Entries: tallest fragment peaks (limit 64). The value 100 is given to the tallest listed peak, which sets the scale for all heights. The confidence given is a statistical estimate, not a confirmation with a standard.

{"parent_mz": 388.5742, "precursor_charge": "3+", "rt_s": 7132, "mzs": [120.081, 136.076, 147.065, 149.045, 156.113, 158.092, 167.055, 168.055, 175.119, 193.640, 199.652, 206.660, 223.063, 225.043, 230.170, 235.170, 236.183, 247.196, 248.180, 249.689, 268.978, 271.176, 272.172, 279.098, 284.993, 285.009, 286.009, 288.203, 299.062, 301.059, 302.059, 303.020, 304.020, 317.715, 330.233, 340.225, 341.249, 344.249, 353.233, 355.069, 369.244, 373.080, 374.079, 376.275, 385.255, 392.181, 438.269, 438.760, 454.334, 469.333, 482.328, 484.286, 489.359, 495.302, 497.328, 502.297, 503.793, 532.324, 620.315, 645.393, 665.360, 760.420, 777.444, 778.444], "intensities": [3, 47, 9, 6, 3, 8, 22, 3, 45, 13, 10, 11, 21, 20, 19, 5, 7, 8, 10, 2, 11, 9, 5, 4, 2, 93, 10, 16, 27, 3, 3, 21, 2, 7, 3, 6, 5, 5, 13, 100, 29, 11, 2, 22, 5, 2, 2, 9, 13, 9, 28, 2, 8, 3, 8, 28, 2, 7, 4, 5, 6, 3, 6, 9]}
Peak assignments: 136.076: imm Y | 158.092: y1-NH3 | 175.119: y1 | 193.640: b1^2+ | 230.170: tag ion | 271.176: y2-NH3 | 288.203: y2 | 392.181: internal LYD | 438.760: b5^2+ | 482.328: b2-NH3 | 484.286: y4-H2O | 495.302: b6^2+ | 502.297: y4 | 645.393: b3-NH3 | 665.360: y5 | 760.420: b4-NH3 | 777.444: b4 | 778.444: y6
Suggested sequence: [TMT6plex]-RLYDVLR
P(correct): 0.99
PTMs: a TMT 6/10/11-plex tag on the N-terminus
Error: -1.5 ppm
From protein: Complement factor D (CFD, P00746)
Protein's organism: Homo sapiens

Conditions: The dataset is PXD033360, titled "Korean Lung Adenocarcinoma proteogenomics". The biological source of the sample is Homo sapiens. The sample: material: lung tissue; clinical group: never-smoker lung adenocarcinoma without EGFR or ALK alteration; extract: tryptic peptides, high-pH reversed-phase fraction, global proteome; fraction: 7. The protease used was trypsin. Instrument: Q Exactive, HCD.